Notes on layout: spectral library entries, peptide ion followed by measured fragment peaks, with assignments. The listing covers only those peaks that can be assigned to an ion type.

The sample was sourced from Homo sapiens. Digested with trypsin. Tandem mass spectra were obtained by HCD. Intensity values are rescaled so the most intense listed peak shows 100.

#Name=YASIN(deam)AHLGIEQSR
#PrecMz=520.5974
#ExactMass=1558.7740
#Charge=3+
m/e | int | ion
:-: | :-: | :-:
101.071 | 4 | Q immonium
102.055 | 4 | E immonium
110.071 | 11 | H immonium
136.075 | 100 | Y immonium
159.076 | 4 | AS internal
173.128 | 15 | SI-CO internal
175.118 | 5 | y1+
201.122 | 4 | SI internal
207.112 | 66 | a2+
209.102 | 6 | AH internal
216.098 | 2 | QS internal
235.107 | 23 | b2+
251.149 | 5 | HL internal
294.145 | 7 | a3+
304.128 | 4 | b3-H2O+
322.139 | 3 | b3+
324.130 | 7 | N(deam)AH internal
390.208 | 5 | y3+
437.213 | 6 | IN(deam)AH internal
470.252 | 19 | y8++
505.772 | 16 | y9++
563.284 | 31 | y10++
619.828 | 5 | y11++
620.328 | 7 | y11++ M+1
632.338 | 5 | y5+
663.341 | 29 | y12++
689.355 | 41 | y6+
698.862 | 11 | y13++
802.437 | 23 | y7+
939.500 | 9 | y8+
1125.551 | 6 | y10+
How sure: 99%

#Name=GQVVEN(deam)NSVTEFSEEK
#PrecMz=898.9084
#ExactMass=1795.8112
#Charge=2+
m/e | int | ion
:-: | :-: | :-:
101.071 | 10 | Q immonium
129.102 | 13 | y1-H2O+
130.086 | 4 | y1-NH3+
147.112 | 13 | y1+
169.060 | 21 | b2-NH3+
186.087 | 100 | b2+
229.117 | 4 | VE internal
257.159 | 4 | a3+
276.156 | 5 | y2+
285.154 | 80 | b3+
356.227 | 4 | a4+
384.224 | 3 | b4+
492.228 | 14 | y4+
639.292 | 13 | y5+
768.338 | 3 | y6+
869.380 | 24 | y7+
968.459 | 5 | y8+
1055.482 | 11 | y9+
1169.521 | 11 | y10+
1284.558 | 23 | y11+
1395.572 | 4 | y12-H2O+
1413.600 | 20 | y12+
1512.657 | 13 | y13+
How sure: 95%

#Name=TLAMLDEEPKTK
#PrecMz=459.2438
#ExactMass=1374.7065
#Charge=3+
m/e | int | ion
:-: | :-: | :-:
104.054 | 5 | M immonium
129.103 | 32 | y1-H2O+
130.087 | 8 | y1-NH3+
147.113 | 12 | y1+
187.145 | 100 | a2+
215.140 | 19 | b2+
230.150 | 5 | y2-H2O+
248.161 | 11 | y2+
286.177 | 5 | b3+
423.714 | 4 | y7++
473.310 | 22 | y4+
480.258 | 10 | y8++
545.777 | 5 | y9++
581.293 | 5 | y10++
602.350 | 4 | y5+
731.393 | 8 | y6+
846.423 | 21 | y7+
959.510 | 18 | y8+
How sure: 99%